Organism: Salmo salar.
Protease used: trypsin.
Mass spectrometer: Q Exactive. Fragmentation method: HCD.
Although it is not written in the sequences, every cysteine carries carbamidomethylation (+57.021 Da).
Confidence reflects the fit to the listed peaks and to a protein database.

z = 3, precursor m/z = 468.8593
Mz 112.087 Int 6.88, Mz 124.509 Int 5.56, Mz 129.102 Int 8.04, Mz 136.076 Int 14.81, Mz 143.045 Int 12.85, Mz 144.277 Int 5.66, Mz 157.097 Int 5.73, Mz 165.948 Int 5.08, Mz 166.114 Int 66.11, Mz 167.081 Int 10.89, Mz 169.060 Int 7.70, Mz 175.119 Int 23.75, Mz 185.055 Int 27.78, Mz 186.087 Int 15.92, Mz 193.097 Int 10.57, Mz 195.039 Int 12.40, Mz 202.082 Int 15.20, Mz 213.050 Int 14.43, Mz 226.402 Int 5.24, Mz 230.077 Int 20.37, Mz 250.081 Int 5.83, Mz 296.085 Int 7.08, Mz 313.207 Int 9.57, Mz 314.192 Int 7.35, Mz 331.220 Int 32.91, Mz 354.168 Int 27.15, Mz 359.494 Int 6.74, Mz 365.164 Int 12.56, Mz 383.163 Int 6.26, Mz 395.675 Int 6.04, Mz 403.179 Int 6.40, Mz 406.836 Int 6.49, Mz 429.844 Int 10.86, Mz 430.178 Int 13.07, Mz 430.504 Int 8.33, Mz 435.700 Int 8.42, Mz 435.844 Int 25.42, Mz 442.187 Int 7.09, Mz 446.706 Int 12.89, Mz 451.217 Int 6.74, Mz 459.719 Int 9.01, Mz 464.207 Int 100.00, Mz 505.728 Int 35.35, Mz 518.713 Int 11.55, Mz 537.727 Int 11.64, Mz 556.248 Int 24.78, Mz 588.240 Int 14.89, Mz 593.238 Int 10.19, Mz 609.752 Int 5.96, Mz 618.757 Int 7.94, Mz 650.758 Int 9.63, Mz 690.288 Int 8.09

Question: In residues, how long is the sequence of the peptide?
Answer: Number of residues: 11.

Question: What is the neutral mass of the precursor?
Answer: Neutral mass = 3 × (m/z − 1.00728) = 1403.556 Da.

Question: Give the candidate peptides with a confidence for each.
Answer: DNTM[Oxidation]GYTCDRR
Conf.: very high
Alternative assignments: none

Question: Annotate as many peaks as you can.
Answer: 175.119 -> y1+ | 331.220 -> y2+ | 166.114 -> y2++ | 354.168 -> y5++ | 435.700 -> y6++ | 464.207 -> y7++ | 537.727 -> y8++ | 230.077 -> b2+ | 313.207 -> y2-H2O+ | 314.192 -> y2-NH3+ | 505.728 -> y8-CH4SO++ | 213.050 -> b2-NH3+ | 202.082 -> a2+ | 112.087 -> imm. R-NH3 | 136.076 -> imm. Y